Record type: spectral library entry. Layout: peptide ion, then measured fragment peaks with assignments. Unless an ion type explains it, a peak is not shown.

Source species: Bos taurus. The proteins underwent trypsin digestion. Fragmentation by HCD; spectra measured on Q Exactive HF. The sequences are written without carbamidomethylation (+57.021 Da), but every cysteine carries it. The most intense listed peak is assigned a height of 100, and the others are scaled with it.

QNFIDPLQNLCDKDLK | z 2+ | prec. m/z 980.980
BEGIN PEAKS
120.0808 33 = imm(F)
129.1017 12 = y1-H2O
147.1121 13 = y1
183.1498 16 = PL-CO internal
211.1447 22 = PL internal
225.1004 12 = b2-H2O
226.0844 19 = b2-NH3
243.1103 40 = b2
260.1962 21 = y2
339.2024 11 = PLQ internal
372.1657 14 = b3-H2O
373.1505 32 = b3-NH3
390.1767 43 = b3
486.2413 14 = b4-NH3
600.2734 36 = b5-H2O
672.3543 34 = y11++
778.3799 19 = y6
891.4585 19 = y7
971.9920 13 = precursor-H2O++
972.4847 33 = precursor-NH3++
1005.5039 20 = y8
1116.5244 11 = y9-NH3
1133.5743 19 = y9
1326.6700 12 = y11-NH3
1343.6968 100 = y11
1441.7023 13 = y12-NH3
1458.7185 46 = y12
1571.8015 13 = y13
END PEAKS
Match confidence: probable

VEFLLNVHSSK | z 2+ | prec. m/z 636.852
BEGIN PEAKS
110.0714 15 = imm(H)
120.0810 25 = imm(F)
129.1024 21 = y1-H2O
130.0865 9 = y1-NH3
147.1130 30 = y1
200.1393 36 = LN-CO internal
201.1234 63 = a2
228.1345 18 = LN internal
229.1183 100 = b2
233.1650 16 = FL-CO internal
261.1606 8 = FL internal
321.1771 11 = y3
341.2189 8 = LLN internal
376.1871 16 = b3
390.2050 4 = EFL internal
440.2287 6 = y4-H2O
458.2338 21 = y4
522.8018 4 = y9++
557.3054 7 = y5
671.3455 20 = y6
784.4277 38 = y7
897.5136 17 = y8
1044.5804 25 = y9
END PEAKS
Match confidence: confident

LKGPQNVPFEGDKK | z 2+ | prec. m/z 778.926
BEGIN PEAKS
120.0803 6 = imm(F)
129.1026 67 = y1-H2O
147.1126 13 = y1
214.1207 7 = NV internal
226.1171 16 = PQ internal
242.1866 14 = b2
275.2080 30 = y2
277.1204 7 = FE internal
283.1409 6 = GPQ internal
390.2408 10 = y3
397.1811 8 = GPQN internal
439.2314 7 = PQNV internal
447.2570 13 = y4
546.2217 10 = PFEGD internal
572.7827 6 = y10-NH3++
576.2999 7 = y5
629.8235 6 = y11++
658.3341 24 = y12++
674.3136 16 = PFEGDK internal
720.4049 6 = b7-NH3
722.3793 18 = y13++
737.4312 20 = b7
770.4122 9 = precursor-NH3++
802.4125 11 = y7-H2O
820.4182 100 = y7
919.4996 13 = y8
1033.5376 14 = y9
1110.5986 6 = b10
1144.5582 7 = y10-NH3
1258.6469 13 = y11
1282.6444 13 = b12
1315.6599 43 = y12
END PEAKS
Match confidence: confident